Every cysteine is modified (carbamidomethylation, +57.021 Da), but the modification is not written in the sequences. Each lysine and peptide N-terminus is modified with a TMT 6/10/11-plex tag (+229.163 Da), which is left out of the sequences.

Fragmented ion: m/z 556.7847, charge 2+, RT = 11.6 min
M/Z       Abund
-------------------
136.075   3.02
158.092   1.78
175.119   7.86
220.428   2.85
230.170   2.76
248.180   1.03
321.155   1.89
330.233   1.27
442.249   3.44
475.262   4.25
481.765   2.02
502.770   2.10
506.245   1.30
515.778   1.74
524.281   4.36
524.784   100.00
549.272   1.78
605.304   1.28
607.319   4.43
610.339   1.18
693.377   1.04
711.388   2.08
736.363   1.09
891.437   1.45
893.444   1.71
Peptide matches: {"M(+15.99)EPATYR": "probable"}
Modifications: oxidation on M1
Monoisotopic mass: 1111.5535 Da
Mass error: +1.2 ppm
Backbone bonds with an ion: 3 of 6
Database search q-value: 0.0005
Organism: Oceanidesulfovibrio marinus
Precursor neutral mass: 1111.555 Da
Order not fixed by the main ion series: P3-Y6
What each peak is: imm Y (136.08) | y1-17 (158.09) | y1 (175.12) | intact tag (230.17) | y2-17 (321.16) | b2-64 (442.25) | b2 (506.25) | prec-64^2 (524.78) | y5 (607.32) | b4-64 (610.34) | b5-64 (711.39) | y6 (736.36)

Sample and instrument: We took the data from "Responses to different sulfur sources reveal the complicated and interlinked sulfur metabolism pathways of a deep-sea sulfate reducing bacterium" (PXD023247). The sample derives from Oceanidesulfovibrio marinus. Sample conditions: run type: fraction series; strain: CS1; material: cells. Protease: trypsin. Note that the data were acquired on Q Exactive Plus with HCD fragmentation.